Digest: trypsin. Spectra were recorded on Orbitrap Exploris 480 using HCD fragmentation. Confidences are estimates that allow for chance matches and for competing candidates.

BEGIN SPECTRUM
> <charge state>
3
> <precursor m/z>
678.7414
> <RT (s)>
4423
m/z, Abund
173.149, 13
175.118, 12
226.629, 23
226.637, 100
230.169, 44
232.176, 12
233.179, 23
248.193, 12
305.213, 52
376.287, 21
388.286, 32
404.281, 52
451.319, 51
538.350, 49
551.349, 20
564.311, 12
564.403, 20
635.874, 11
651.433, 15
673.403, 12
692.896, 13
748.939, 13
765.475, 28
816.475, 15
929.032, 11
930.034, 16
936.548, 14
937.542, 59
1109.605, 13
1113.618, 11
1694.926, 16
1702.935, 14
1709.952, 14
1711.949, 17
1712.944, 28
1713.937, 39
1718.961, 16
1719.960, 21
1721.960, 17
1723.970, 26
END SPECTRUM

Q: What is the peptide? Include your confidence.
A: [TMTpro]-VFNGK[TMTpro]DNISK[TMTpro]
Estimated confidence: 0.99

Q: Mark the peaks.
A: whole tag = 305.213 | b1 = 404.281 | y1 = 451.319 | y2 = 538.350 | y4 = 765.475 | a1 = 376.287 | b2 = 551.349 | y3 = 651.433 | b8++ = 748.939

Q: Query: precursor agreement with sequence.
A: The mass error is -3.3 ppm, as the calculated m/z is 678.7436.

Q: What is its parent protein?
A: Platelet glycoprotein 4 (Cd36, Q08857), residues 214 to 223.